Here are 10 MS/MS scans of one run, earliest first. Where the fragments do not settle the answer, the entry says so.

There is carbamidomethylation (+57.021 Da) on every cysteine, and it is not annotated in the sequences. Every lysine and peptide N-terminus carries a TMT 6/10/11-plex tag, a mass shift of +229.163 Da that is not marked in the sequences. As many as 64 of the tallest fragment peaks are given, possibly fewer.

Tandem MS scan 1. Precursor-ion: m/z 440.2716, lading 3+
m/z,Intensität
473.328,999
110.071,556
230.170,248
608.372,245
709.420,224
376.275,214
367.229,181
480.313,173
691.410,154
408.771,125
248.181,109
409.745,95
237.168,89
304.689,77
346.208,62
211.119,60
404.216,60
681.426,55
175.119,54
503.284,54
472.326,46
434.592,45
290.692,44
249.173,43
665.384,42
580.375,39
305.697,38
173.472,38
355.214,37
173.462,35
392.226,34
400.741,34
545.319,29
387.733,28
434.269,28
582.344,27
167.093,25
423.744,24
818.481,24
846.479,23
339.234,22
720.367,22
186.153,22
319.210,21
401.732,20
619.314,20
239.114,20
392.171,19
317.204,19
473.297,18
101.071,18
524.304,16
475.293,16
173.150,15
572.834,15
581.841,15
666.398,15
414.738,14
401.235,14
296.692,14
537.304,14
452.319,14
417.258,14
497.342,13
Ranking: no peptide assigned

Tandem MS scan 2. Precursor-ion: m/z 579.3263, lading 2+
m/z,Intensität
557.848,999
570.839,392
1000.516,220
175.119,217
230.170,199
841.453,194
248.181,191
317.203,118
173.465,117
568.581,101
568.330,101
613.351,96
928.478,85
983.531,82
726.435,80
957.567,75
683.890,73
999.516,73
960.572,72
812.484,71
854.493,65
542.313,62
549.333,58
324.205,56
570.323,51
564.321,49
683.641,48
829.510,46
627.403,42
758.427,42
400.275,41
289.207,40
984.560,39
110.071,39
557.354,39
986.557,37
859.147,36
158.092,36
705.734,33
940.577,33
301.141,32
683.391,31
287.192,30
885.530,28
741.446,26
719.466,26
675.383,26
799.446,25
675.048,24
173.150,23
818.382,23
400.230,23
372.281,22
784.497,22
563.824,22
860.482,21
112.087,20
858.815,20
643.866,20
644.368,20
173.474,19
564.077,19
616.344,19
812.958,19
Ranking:
- SPQALQER - leaning, 75%
- other - doubtful, 25%
Ion assignments:
175.119 → y1
230.170 → cleaved tag
841.453 → y7
317.203 → b1
613.351 → b4
983.531 → b7
726.435 → b5
854.493 → b6
542.313 → b3
570.323 → p-H2O^2
289.207 → a1
158.092 → y1-NH3
112.087 → imm R-NH3
616.344 → y5

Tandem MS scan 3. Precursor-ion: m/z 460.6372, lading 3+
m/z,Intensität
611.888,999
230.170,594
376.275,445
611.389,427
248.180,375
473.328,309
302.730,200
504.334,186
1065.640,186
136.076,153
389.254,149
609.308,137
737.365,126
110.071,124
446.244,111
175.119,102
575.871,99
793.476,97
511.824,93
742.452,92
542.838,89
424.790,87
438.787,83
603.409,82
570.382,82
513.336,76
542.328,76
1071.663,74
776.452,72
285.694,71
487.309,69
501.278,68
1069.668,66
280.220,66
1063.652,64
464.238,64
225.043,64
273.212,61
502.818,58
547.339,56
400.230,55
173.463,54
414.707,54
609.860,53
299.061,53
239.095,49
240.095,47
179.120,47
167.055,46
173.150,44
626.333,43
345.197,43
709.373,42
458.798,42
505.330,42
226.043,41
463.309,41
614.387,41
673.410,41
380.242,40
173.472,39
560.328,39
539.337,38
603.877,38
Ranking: unassigned

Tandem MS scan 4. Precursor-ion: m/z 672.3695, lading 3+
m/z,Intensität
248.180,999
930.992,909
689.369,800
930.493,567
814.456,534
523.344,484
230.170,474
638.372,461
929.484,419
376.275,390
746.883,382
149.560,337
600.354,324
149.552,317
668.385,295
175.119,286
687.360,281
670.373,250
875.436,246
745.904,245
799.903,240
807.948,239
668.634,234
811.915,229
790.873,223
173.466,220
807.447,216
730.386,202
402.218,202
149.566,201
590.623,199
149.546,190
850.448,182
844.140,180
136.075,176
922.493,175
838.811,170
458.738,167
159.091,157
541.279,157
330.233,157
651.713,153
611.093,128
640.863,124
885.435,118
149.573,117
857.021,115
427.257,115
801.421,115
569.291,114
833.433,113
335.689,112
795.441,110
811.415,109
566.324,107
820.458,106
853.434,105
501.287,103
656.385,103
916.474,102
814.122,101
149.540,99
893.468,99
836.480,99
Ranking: not identified

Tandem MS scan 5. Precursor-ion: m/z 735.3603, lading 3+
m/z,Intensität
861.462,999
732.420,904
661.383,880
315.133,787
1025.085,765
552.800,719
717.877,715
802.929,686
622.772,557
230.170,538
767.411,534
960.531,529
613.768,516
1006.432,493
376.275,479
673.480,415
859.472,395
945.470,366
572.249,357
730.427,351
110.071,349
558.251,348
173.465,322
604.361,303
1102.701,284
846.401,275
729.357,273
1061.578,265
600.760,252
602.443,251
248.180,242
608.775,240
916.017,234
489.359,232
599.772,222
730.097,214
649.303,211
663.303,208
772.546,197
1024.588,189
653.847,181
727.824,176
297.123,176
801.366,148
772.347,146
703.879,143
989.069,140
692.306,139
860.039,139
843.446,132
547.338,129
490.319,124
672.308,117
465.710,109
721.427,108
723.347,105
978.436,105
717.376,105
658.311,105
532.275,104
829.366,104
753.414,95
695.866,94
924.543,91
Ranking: unknown

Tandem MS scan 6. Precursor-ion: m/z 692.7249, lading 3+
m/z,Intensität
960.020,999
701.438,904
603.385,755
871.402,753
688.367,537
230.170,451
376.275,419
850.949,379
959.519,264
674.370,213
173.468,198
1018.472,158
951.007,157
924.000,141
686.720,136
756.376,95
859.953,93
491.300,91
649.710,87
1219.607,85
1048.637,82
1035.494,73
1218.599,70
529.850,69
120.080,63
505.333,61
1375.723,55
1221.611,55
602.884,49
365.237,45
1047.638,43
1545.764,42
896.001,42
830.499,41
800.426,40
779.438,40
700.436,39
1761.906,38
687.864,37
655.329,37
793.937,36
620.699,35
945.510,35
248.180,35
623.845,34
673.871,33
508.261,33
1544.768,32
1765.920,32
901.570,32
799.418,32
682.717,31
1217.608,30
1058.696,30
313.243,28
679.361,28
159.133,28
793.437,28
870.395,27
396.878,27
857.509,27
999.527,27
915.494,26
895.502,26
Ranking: not identified

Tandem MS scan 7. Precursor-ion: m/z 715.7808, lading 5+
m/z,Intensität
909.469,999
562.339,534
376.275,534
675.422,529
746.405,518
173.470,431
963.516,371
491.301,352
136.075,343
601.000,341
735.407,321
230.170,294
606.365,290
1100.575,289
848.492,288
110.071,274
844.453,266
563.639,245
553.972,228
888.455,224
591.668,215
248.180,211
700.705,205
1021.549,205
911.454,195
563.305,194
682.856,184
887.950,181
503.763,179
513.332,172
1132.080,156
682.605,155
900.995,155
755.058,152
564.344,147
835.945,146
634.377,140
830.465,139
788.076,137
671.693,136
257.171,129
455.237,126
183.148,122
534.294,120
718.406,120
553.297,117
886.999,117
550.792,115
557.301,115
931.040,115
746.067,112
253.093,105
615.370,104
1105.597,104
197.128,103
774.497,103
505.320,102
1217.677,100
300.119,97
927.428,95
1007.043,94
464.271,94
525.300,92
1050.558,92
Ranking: no confident match

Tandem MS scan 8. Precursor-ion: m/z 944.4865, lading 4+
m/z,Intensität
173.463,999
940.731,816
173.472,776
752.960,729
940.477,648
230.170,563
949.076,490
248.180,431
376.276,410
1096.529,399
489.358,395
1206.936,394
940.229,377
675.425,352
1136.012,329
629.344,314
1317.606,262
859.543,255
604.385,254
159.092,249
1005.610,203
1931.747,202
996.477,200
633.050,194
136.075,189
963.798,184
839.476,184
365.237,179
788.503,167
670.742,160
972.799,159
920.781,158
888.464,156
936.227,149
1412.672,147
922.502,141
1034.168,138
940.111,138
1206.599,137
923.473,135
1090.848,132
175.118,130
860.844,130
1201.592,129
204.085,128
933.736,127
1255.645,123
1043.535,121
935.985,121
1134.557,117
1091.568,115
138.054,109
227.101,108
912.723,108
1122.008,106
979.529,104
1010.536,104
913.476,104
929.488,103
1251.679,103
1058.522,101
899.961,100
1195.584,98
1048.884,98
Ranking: unassigned

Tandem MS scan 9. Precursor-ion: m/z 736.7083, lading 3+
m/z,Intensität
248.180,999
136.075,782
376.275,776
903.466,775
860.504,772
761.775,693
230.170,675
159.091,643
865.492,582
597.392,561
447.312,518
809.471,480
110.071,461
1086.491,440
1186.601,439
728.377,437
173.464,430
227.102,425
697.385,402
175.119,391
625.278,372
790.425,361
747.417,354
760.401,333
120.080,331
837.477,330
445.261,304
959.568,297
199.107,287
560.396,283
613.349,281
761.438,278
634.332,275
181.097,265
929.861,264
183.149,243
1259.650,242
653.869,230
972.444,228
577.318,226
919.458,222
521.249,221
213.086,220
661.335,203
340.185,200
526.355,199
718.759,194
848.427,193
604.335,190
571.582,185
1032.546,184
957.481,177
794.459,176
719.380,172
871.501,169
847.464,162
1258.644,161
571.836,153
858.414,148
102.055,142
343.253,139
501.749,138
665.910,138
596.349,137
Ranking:
- GGTPADEDNYVLLLSQMR - confident, 99%
Ion assignments:
136.075 → imm Y
860.504 → y7
230.170 → cleaved tag
1086.491 → b9
728.377 → b6
175.119 → y1
747.417 → y6
445.261 → b3
959.568 → y8
613.349 → b5
634.332 → y5
972.444 → b8
521.249 → y4
102.055 → imm E

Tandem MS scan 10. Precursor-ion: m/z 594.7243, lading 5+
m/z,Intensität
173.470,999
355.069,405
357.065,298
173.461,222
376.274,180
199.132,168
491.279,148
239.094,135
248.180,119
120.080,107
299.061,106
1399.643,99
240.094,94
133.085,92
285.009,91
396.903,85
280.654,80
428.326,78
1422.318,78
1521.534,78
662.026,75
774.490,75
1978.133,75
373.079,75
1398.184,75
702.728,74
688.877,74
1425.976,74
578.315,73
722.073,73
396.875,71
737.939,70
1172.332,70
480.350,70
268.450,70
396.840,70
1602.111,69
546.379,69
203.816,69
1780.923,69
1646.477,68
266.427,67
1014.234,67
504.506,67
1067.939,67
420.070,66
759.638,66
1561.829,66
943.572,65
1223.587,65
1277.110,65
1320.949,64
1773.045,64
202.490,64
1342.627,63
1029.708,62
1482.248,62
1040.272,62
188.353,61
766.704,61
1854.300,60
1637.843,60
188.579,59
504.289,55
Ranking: no confident match

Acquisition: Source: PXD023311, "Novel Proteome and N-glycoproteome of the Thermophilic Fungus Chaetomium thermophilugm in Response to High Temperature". The biological material was derived from Thermochaetoides thermophila. Sample conditions: strain: CGMCC 3.17990; material: mycelium; medium: CCM medium; time: 3 days growth; temperature: 30, 50 and 55 °C mixed in one TMT set; fraction: 15. Peptides were generated by digestion with trypsin. Precursors were fragmented using HCD; instrument: Q Exactive Plus.